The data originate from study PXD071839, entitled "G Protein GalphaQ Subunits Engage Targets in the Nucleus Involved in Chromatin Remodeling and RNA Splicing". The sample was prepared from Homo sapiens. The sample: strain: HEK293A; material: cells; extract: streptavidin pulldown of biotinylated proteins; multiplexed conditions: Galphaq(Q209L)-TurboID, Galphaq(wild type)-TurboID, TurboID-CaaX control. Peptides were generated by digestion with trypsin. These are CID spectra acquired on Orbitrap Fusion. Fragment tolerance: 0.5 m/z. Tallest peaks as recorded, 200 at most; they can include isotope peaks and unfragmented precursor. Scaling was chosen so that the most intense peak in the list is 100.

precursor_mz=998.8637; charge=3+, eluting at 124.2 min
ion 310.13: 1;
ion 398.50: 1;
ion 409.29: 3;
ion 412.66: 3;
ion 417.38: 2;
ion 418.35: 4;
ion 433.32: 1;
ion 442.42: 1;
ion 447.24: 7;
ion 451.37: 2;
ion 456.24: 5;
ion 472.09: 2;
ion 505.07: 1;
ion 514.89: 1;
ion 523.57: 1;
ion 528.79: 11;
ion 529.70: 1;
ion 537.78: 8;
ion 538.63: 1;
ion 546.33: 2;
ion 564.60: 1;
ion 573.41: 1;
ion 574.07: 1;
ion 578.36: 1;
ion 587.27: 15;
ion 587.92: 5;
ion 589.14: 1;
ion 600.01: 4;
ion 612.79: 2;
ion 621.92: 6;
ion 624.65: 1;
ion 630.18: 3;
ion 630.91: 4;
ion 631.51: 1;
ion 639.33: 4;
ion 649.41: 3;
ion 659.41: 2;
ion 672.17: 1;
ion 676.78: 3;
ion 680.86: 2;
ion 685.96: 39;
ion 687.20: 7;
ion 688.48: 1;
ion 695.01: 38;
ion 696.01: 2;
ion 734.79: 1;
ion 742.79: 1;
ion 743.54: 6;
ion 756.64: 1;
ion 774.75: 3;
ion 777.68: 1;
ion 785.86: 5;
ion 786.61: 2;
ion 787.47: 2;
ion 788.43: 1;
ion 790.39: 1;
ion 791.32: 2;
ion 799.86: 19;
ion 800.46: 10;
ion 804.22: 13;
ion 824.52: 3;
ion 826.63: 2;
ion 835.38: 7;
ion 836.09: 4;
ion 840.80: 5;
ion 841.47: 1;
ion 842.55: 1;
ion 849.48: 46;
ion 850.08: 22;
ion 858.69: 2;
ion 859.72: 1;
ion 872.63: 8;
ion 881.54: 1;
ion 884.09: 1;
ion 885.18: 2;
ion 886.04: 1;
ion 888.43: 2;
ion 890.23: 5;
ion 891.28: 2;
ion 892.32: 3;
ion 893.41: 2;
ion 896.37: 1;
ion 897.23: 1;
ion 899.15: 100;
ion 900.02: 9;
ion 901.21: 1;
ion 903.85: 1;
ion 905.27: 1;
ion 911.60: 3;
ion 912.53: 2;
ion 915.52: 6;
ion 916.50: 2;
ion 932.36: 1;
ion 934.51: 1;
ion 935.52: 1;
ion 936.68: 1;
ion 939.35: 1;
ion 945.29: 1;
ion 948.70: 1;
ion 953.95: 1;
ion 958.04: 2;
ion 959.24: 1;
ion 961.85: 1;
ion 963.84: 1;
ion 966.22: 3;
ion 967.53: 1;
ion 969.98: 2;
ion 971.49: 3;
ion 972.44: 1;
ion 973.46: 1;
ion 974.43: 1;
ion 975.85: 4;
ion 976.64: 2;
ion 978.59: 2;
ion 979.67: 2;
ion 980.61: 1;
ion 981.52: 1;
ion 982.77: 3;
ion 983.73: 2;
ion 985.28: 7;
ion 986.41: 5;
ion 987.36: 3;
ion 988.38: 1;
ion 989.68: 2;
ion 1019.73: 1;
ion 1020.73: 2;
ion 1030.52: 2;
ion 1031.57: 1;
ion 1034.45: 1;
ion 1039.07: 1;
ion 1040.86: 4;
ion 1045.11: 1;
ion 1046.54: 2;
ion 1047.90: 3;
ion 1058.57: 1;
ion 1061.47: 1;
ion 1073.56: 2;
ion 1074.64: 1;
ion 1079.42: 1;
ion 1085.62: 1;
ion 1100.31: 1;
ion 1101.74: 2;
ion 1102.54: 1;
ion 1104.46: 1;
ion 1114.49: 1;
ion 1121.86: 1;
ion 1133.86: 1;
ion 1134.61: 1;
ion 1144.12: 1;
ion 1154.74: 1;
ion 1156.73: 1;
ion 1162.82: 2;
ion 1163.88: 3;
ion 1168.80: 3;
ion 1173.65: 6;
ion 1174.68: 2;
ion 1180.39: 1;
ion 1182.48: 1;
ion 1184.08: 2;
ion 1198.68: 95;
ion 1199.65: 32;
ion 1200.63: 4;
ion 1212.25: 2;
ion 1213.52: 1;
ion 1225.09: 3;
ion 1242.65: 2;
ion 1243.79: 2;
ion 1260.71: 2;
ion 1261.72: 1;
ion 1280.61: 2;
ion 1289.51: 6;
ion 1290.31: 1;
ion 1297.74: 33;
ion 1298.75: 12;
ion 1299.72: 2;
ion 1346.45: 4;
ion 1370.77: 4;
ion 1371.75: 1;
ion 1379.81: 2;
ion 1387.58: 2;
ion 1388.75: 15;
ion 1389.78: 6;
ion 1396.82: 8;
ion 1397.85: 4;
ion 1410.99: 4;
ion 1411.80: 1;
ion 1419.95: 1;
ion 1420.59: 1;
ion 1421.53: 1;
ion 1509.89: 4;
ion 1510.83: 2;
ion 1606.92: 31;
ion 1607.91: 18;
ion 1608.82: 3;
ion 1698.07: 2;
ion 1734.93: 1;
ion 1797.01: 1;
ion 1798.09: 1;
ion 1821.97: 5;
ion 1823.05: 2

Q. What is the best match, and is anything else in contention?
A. {"(tmtpro)-LPGDHSYVSQPLVVPADQQLEIER": "firm"}

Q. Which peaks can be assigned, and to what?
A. b14^2 = 899.15; y10 = 1198.68; b13^2 = 849.48; b10-H2O^2 = 685.96; b10^2 = 695.01; y11 = 1297.74; y10 iso1 = 1199.65; y14 = 1606.92; b12^2 = 799.86; y14 iso1 = 1607.91; b8^2 = 587.27; b10 = 1388.75; y14^2 = 804.22; y11 iso1 = 1298.75; b7-H2O^2 = 528.79; y12 = 1396.82; b11^2 = 743.54; y7 = 915.52; b10 iso1 = 1389.78; b8 = 1173.65; y16 = 1821.97; b23^2 = 1410.99; b1 = 418.35; y12 iso1 = 1397.85; b10-H2O = 1370.77; b9^2 = 630.91; b22^2 = 1346.45; y13 = 1509.89; y11^2 = 649.41; b5 = 824.52; b19^2 = 1168.80; y12-NH3 = 1379.81; y16 iso1 = 1823.05; y13 iso1 = 1510.83; b13 = 1698.07; b8 iso1 = 1174.68; y7 iso1 = 916.50; b10-H2O iso1 = 1371.75

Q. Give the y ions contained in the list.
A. y7, y10, y11, y12, y13, y14 and y16.

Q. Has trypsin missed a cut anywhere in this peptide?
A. It has none.

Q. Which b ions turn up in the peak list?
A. b1, b5, b8, b9, b10, b11, b12, b13, b14, b19, b22 and b23.